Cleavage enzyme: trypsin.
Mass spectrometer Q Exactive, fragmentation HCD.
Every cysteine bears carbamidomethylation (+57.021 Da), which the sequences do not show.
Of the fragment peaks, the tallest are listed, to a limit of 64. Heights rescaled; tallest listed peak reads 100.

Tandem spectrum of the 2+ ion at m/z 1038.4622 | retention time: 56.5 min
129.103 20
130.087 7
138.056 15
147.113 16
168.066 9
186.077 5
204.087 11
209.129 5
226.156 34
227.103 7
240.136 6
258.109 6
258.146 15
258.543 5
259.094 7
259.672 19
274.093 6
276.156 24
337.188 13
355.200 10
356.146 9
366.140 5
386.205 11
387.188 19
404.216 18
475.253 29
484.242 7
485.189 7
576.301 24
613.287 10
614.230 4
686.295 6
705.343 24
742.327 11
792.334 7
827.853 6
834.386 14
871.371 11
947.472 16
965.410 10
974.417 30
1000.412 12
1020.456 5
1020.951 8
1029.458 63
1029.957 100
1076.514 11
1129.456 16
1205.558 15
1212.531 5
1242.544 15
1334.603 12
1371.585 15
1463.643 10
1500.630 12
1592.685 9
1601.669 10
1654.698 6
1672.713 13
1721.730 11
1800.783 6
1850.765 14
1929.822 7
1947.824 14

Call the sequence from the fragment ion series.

A neutral mass of 2074.910 Da follows from the precursor at m/z 1038.4622 with charge 2+.

y series | from C-terminus | start H2O + H+ (19.018):
y1 147.113: +128.095 = K
y2 276.156: +129.043 = E
y3 404.216: +128.060 = Q
y4 475.253: +71.037 = A
y5 576.301: +101.048 = T
y6 705.343: +129.042 = E
y7 834.386: +129.043 = E
y8 947.472: +113.086 = L/I
y9 1076.514: +129.042 = E
y10 1205.558: +129.044 = E
y11 1334.603: +129.045 = E
y12 1463.643: +129.040 = E
y13 1592.685: +129.042 = E
y14 1721.730: +129.045 = E
y15 1850.765: +129.035 = E
y16 1947.824: +97.059 = P
Remainder from the last y ion to MH+: 128.09 = K

b ladder as read from the N-terminus, with a proton (1.007) as the base:
b2 226.156: +225.149 = tentatively K + P, order unknown
b3 355.200: +129.044 = E
b4 484.242: +129.042 = E
b5 613.287: +129.045 = E
b6 742.327: +129.040 = E
b7 871.371: +129.044 = E
b8 1000.412: +129.041 = E
b9 1129.456: +129.044 = E
b10 1242.544: +113.088 = L/I
b11 1371.585: +129.041 = E
b12 1500.630: +129.045 = E
b13 1601.669: +101.039 = T
b14 1672.713: +71.044 = A
b15 1800.783: +128.070 = Q
b16 1929.822: +129.039 = E
Step from the final b ion to the whole peptide (MH+ - H2O): 128.08 = K

Spectrum assigned to KPEEEEEEELEETAQEK (calc. 2074.907 Da). Caveat: nothing in these steps tells L from I.

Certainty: 0.99
Fragment annotation:
y1 147.113
y2 276.156
y3 404.216
y4 475.253
y5 576.301
y6 705.343
y7 834.386
y8 947.472
y9 1076.514
y10 1205.558
y11 1334.603
y12 1463.643
y13 1592.685
y14 1721.730
y15 1850.765
y16 1947.824
y16(2+) 974.417
b2 226.156
b3 355.200
b4 484.242
b5 613.287
b6 742.327
b7 871.371
b8 1000.412
b9 1129.456
b10 1242.544
b11 1371.585
b11(2+) 686.295
b12 1500.630
b13 1601.669
b14 1672.713
b15 1800.783
b16 1929.822
b16(2+) 965.410
y1-H2O 129.103
y1-NH3 130.087
y2-H2O 258.146
y3-H2O 386.205
y3-NH3 387.188
b2-NH3 209.129
b3-H2O 337.188
b13-H2O(2+) 792.334
b14-H2O 1654.698
b14-H2O(2+) 827.853
precursor-H2O(2+) 1029.458
precursor-NH3(2+) 1029.957
internal PE 227.103
internal QE 258.109
internal EE 259.094
internal PEE 356.146
internal PEEE 485.189
internal PEEEE 614.230